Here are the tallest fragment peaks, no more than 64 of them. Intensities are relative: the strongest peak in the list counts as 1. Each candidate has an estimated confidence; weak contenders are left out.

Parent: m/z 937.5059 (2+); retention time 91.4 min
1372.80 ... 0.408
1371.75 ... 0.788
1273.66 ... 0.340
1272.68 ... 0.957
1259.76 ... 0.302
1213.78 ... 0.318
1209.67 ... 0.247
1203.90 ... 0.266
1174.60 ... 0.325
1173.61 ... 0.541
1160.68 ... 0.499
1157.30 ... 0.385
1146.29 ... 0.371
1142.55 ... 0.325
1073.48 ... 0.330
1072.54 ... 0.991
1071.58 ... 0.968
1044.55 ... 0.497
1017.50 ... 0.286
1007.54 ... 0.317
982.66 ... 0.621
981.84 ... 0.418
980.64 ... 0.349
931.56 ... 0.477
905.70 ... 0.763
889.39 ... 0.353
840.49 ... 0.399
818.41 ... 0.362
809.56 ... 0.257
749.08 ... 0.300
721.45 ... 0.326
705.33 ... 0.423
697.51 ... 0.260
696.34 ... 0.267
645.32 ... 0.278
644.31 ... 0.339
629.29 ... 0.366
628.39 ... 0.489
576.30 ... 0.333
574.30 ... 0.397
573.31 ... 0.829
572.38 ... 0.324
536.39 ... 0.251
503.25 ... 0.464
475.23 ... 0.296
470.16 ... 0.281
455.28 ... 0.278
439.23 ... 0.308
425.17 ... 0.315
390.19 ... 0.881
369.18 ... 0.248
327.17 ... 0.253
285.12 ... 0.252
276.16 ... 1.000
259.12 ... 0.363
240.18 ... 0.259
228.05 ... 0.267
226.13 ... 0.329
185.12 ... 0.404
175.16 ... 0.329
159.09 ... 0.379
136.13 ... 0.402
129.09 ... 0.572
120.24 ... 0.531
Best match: FQNIVVEILIEHYEK
Probability correct: 99%
Modified residues: none; Matched intensity: 36%; Bond coverage: 10 of 14; Protein: Rho GTPase-activating protein 42 (Arhgap42, B2RQE8); Protein's organism: Mus musculus
Peak assignments:
1372.80 ... 0.408 (y11+ isotope)
1371.75 ... 0.788 (y11+)
1273.66 ... 0.340 (y10+ isotope)
1272.68 ... 0.957 (y10+)
1259.76 ... 0.302 (unassigned)
1213.78 ... 0.318 (unassigned)
1209.67 ... 0.247 (unassigned)
1203.90 ... 0.266 (unassigned)
1174.60 ... 0.325 (y9+ isotope)
1173.61 ... 0.541 (y9+)
1160.68 ... 0.499 (unassigned)
1157.30 ... 0.385 (unassigned)
1146.29 ... 0.371 (unassigned)
1142.55 ... 0.325 (unassigned)
1073.48 ... 0.330 (unassigned)
1072.54 ... 0.991 (unassigned)
1071.58 ... 0.968 (unassigned)
1044.55 ... 0.497 (y8+)
1017.50 ... 0.286 (unassigned)
1007.54 ... 0.317 (unassigned)
982.66 ... 0.621 (unassigned)
981.84 ... 0.418 (unassigned)
980.64 ... 0.349 (unassigned)
931.56 ... 0.477 (y7+)
905.70 ... 0.763 (unassigned)
889.39 ... 0.353 (unassigned)
840.49 ... 0.399 (unassigned)
818.41 ... 0.362 (y6+)
809.56 ... 0.257 (unassigned)
749.08 ... 0.300 (unassigned)
721.45 ... 0.326 (unassigned)
705.33 ... 0.423 (y5+)
697.51 ... 0.260 (unassigned)
696.34 ... 0.267 (unassigned)
645.32 ... 0.278 (unassigned)
644.31 ... 0.339 (unassigned)
629.29 ... 0.366 (unassigned)
628.39 ... 0.489 (unassigned)
576.30 ... 0.333 (y4+)
574.30 ... 0.397 (unassigned)
573.31 ... 0.829 (unassigned)
572.38 ... 0.324 (unassigned)
536.39 ... 0.251 (unassigned)
503.25 ... 0.464 (b4+)
475.23 ... 0.296 (a4+)
470.16 ... 0.281 (unassigned)
455.28 ... 0.278 (unassigned)
439.23 ... 0.308 (y3+)
425.17 ... 0.315 (unassigned)
390.19 ... 0.881 (b3+)
369.18 ... 0.248 (unassigned)
327.17 ... 0.253 (unassigned)
285.12 ... 0.252 (unassigned)
276.16 ... 1.000 (y2+ or b2+)
259.12 ... 0.363 (b2-NH3+ or y2-NH3+)
240.18 ... 0.259 (unassigned)
228.05 ... 0.267 (unassigned)
226.13 ... 0.329 (unassigned)
185.12 ... 0.404 (unassigned)
175.16 ... 0.329 (unassigned)
159.09 ... 0.379 (unassigned)
136.13 ... 0.402 (immonium Y)
129.09 ... 0.572 (y1-H2O+)
120.24 ... 0.531 (unassigned)

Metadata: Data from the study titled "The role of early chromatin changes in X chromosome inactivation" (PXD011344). Sample species: Mus musculus. Cleavage enzyme: trypsin. Fragmentation was carried out by HCD, with Orbitrap Fusion as the instrument. Low-resolution MS/MS; allow 0.5 m/z on fragment masses.